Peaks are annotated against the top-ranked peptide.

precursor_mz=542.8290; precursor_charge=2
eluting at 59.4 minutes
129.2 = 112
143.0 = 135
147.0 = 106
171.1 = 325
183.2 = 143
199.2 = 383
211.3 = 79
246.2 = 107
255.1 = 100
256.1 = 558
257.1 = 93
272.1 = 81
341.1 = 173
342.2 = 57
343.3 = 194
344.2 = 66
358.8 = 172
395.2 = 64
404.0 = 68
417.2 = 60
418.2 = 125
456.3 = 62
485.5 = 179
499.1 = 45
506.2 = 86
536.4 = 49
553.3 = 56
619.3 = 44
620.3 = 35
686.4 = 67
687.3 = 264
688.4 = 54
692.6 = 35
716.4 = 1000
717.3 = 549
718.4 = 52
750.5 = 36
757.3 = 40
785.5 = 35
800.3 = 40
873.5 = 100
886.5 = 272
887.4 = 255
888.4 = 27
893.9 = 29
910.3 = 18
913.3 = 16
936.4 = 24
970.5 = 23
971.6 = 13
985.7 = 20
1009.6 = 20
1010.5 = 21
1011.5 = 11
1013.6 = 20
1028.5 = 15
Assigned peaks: 272.1: y2 +PR; 506.2: y4 +AY; 619.3: y5 +L; 716.4: y6 +P; 358.8: y6^2+; 886.5: y8 +GI; 199.2: b2 +VV; 256.1: b3 +G; 255.1: y2-NH3; 417.2: y3-H2O; 418.2: y3-NH3; 171.1: a2; 341.1: a4; 785.5: a8; 717.3: y6 13C
Best candidate: VVGIPLAYPR
Confidence: 0.99
Other possibilities: none
Share of listed intensity explained: 58%
Cleavages seen: 6 of 9
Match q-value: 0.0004
Protein match: ADP-ribosylhydrolase ARH3 (adprs.L, A0A974DLS1)
Residues: 138-147
Precursor neutral mass: 1083.643 Da
Stretches of unproven order: A7-Y8, P9-R10

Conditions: The sample under study is from Xenopus laevis. Recorded for this sample: material: egg extract; extract: biotinylated H3.3 N-terminal tail peptide pull-down, streptavidin beads. Enzyme: trypsin. Instrument: Orbitrap Fusion (fragmentation by HCD). Fragment tolerance: 0.5 m/z.